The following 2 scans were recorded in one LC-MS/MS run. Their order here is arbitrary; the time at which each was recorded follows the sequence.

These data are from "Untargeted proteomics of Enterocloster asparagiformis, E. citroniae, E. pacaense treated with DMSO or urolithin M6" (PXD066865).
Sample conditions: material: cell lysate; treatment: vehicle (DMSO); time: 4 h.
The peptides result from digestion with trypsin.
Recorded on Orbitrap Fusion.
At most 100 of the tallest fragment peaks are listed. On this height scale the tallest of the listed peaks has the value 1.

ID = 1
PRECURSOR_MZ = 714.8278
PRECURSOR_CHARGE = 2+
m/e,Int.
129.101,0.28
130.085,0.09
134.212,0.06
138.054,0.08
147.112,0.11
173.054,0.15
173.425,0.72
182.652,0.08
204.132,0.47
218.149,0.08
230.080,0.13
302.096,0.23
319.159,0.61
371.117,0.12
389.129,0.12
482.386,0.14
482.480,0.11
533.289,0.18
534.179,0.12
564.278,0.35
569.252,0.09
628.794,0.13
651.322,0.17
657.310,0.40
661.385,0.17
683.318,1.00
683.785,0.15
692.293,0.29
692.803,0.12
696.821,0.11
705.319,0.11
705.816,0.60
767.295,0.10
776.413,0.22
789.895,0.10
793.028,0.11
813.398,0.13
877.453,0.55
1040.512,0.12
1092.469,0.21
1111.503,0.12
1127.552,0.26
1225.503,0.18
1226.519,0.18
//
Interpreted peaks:
y1: 147.112
y2: 204.132
y3: 319.159
y5: 533.289
y6: 661.385
y7: 776.413
y8: 877.453
y9: 1040.512
y10: 1127.552
y10(2+): 564.278
y11(2+): 628.794
y12(2+): 657.310
b2: 173.054
b3: 302.096
b4: 389.129
b11: 1225.503
y1-H2O: 129.101
y1-NH3: 130.085
b4-H2O: 371.117
b5-H2O: 534.179
b10-H2O: 1092.469
p-H2O(2+): 705.816
Rank 1: DGESYTDKTIN[Deamidated]GK (near certain)
Elution time: 45.5 minutes

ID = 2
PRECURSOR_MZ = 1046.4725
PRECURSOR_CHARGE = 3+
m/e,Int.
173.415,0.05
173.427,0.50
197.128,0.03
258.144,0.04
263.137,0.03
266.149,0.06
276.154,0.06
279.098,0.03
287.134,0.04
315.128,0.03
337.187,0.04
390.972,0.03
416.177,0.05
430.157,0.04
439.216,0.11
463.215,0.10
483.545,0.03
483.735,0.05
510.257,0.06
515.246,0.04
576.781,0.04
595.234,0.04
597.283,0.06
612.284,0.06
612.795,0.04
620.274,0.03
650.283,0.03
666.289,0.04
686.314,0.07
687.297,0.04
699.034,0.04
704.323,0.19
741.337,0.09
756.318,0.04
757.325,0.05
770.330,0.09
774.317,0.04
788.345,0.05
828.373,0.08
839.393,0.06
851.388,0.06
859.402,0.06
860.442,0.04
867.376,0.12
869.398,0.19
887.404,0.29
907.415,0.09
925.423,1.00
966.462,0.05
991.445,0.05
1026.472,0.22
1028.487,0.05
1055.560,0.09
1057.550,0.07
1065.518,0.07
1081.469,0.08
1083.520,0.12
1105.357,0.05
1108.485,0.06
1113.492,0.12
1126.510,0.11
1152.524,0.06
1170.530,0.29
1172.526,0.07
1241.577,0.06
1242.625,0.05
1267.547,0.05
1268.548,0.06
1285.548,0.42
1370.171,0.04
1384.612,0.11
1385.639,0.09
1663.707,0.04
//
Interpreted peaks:
y2: 276.154
y3: 439.216
y4: 510.257
y5: 597.283
y7: 741.337
y8: 828.373
y9: 925.423
y9(2+): 463.215
y10: 1026.472
y11: 1113.492
y12: 1170.530
y13: 1285.548
y14: 1384.612
b3: 258.144
b5: 515.246
b7: 687.297
b8: 774.317
b9: 887.404
b11: 1083.520
b13: 1241.577
y9-H2O: 907.415
y12-H2O: 1152.524
y13-H2O: 1267.547
y13-NH3: 1268.548
b8-H2O: 756.318
b9-H2O: 869.398
b10-H2O: 966.462
b11-H2O: 1065.518
internal PV: 197.128
internal YV: 263.137
internal DY: 279.098
internal SAQ: 287.134
internal QEG: 315.128
internal SAQE: 416.177
internal QEGN[Deamidated]: 430.157
Rank 1: VSAQEGN[Deamidated]SLPVSAFSDYVDGSTPSGSSAYEK (very likely)
Elution time: 119.7 minutes